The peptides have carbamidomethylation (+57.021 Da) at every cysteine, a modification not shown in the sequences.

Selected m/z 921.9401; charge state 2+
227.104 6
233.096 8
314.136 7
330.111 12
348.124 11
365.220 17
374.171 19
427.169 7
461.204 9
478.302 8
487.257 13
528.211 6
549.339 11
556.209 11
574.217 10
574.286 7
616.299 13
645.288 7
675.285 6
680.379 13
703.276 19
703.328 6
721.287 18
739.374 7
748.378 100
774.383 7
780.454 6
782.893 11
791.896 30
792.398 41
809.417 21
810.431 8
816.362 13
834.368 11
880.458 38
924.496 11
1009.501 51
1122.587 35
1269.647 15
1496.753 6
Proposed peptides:
  EMSPEFIEAEMALFAK (prob. 0.99)
Modified residues: none
Formula: C83H127N17O26S2
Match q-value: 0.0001
Stretches of unproven order: E1-M2, P4-E5, F14-K16
Peak labels: 365.22 = y3, 478.30 = y4, 549.34 = y5, 680.38 = y6, 809.42 = y7, 880.46 = y8, 1009.50 = y9, 1122.59 = y10, 1269.65 = y11, 748.38 = y13²⁺, 791.90 = y14²⁺, 348.12 = b3, 574.22 = b5, 721.29 = b6, 834.37 = b7, 792.40 = y7-NH3, 739.37 = y13-H2O²⁺, 782.89 = y14-H2O²⁺, 330.11 = b3-H2O, 427.17 = b4-H2O, 556.21 = b5-H2O, 703.28 = b6-H2O, 816.36 = b7-H2O, 233.10 = a2, 227.10 = internal PE, 314.14 = internal SPE, 374.17 = internal PEF, 461.20 = internal SPEF, 487.26 = internal PEFI, 616.30 = internal PEFIE

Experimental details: The material is from Adineta vaga. The sample: material: whole animal soluble protein extract. The protease here was trypsin. The mass spectrometer was timsTOF Pro.